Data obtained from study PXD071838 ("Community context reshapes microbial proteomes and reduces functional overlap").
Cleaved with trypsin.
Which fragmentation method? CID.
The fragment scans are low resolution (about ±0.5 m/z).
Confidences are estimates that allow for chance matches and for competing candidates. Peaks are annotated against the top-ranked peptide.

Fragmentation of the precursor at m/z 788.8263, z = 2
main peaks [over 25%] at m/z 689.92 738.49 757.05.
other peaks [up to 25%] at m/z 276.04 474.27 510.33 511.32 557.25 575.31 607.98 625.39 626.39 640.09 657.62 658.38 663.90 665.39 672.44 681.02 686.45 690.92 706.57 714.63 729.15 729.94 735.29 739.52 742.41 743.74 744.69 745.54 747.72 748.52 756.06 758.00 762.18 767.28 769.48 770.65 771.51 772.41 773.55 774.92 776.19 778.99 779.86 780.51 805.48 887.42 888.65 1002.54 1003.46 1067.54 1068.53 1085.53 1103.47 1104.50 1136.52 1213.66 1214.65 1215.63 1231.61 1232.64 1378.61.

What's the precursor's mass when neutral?
It is 1575.638 Da, since (m/z − 1.00728) × 2 gives that value.

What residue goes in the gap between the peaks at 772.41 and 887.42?
Difference 115.01, in line with aspartate (D) (residue mass 115.03).

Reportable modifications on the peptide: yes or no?
Yes, the peptide has oxidation on M3.

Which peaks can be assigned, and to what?
510.33 = y4, 625.39 = y5, 772.41 = y6, 887.42 = y7, 1002.54 = y8, 1103.47 = y9, 1231.61 = y10, 1378.61 = y11, 689.92 = y11^2, 738.49 = y12^2, 474.27 = b4, 575.31 = b5, 805.48 = b7, 1067.54 = b9, 1085.53 = y9-18, 681.02 = y11-18^2, 557.25 = b5-18, 672.44 = b6-18, 1136.52 = b10-18, 779.86 = precursor-18^2, 511.32 = y4 13C, 773.55 = y6 13C, 1003.46 = y8 13C, 1068.53 = b9 13C, 1104.50 = y9 13C

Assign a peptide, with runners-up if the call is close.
{"TPM[Oxidation]QTDDFDSFEK": 0.99}